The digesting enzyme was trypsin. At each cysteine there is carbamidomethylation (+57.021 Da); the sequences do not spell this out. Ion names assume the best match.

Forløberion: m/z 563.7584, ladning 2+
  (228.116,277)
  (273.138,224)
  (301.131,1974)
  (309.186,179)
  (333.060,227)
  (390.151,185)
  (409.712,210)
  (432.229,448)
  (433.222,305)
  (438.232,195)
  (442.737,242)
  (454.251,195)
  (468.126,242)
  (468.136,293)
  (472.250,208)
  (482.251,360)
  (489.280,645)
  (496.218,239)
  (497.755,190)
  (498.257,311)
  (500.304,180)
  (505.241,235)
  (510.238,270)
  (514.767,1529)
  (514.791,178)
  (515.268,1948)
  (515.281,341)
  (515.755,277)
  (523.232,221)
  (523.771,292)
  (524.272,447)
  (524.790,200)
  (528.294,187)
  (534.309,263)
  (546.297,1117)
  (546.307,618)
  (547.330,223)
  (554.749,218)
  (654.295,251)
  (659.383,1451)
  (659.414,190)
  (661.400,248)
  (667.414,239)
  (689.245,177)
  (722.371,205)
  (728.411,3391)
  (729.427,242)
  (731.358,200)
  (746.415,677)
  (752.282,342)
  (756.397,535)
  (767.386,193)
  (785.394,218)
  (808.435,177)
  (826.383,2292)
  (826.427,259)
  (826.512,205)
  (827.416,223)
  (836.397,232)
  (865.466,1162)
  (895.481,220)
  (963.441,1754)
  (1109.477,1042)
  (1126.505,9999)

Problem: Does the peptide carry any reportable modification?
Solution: Yes, namely phosphorylation on S3.

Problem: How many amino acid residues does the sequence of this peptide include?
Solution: 9 residues in total.

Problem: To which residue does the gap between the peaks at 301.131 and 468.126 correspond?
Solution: Gap: 166.995 | Match: serine (S) with phosphorylation | Residue mass: 166.998

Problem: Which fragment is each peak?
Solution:
y4+: 489.280
y5+ +G: 546.297
y6+ +L: 659.383
y7+ +S(+79.97): 826.383
y8+ +H: 963.441
b2+ +YH: 301.131
b3+ +S(+79.97): 468.126
b6+ +LGN: 752.282
y4-NH3+: 472.250
y5-H2O+: 528.294
y7-H3PO4+: 728.411
y8-H3PO4+: 865.466
b6-H3PO4+: 654.295
b7-H3PO4+: 767.386
a2+: 273.138
precursor-H3PO4++: 514.767
precursor-H2O++: 554.749
precursor+: 1126.505
precursor-H3PO4++ M+1: 515.268

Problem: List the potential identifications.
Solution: YHS(+79.97)LGNISR - 0.99

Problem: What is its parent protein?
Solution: Dystrophia myotonica WD repeat-containing protein (DMWD, Q09019), residues 543 to 551.

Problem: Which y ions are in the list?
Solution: y4, y5, y6, y7 and y8.

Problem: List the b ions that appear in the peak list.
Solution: b2, b3 and b6.